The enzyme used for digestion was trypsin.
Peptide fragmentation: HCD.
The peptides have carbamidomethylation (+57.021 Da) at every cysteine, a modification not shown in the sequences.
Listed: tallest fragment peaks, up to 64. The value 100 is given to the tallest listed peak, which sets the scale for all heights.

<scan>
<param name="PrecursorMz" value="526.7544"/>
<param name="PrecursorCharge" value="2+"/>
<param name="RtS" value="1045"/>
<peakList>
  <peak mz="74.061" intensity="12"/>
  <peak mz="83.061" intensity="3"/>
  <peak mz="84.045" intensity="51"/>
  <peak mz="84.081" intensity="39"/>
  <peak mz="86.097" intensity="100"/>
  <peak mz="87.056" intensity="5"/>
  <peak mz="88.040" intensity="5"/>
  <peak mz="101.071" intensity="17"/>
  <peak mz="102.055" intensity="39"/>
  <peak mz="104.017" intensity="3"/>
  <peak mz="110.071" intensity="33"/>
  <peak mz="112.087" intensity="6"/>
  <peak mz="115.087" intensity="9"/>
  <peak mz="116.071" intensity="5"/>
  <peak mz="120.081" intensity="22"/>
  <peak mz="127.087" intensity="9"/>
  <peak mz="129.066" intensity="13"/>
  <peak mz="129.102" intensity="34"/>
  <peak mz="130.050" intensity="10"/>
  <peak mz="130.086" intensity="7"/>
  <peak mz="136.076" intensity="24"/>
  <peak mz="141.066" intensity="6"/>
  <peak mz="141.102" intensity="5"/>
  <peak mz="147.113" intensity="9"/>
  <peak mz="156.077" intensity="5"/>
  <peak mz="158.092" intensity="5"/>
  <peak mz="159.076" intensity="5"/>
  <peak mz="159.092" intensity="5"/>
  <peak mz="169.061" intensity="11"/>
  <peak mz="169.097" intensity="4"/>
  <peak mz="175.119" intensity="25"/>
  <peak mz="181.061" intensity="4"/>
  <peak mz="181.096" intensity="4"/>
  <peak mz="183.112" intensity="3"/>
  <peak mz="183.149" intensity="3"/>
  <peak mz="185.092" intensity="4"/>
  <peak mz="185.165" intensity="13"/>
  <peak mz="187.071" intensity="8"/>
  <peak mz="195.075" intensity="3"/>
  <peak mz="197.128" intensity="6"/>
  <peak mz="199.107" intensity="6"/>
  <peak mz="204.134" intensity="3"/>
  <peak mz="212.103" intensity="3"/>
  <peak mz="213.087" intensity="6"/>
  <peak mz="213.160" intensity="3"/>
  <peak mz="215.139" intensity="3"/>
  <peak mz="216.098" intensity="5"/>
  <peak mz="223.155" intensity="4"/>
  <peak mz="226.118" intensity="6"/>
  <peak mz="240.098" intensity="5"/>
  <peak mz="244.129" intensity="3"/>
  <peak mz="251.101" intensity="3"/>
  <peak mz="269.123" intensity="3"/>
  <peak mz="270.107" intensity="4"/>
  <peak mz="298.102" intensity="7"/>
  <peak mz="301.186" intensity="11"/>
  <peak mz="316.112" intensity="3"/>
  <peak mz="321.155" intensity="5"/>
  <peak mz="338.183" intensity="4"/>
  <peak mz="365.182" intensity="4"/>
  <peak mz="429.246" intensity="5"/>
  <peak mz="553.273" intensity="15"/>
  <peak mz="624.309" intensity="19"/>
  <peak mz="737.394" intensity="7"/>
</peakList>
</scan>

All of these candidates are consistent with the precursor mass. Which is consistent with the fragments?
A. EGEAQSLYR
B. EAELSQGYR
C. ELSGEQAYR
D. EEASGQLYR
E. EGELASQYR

E - EGELASQYR. Per candidate, the matched b and y ions number 5 for A, 2 for B, 2 for C, 2 for D and 7 for E.

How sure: 0.99
Assigned peaks:
84.045: Imm-E-18
86.097: Imm-L/I
101.071: Imm-Q
102.055: a1
112.087: Imm-R-17
136.076: Imm-Y
158.092: y1-17
159.076: a2
169.061: b2-18
175.119: y1
187.071: b2
298.102: b3-18
316.112: b3
321.155: y2-17
338.183: y2
553.273: y4
624.309: y5
737.394: y6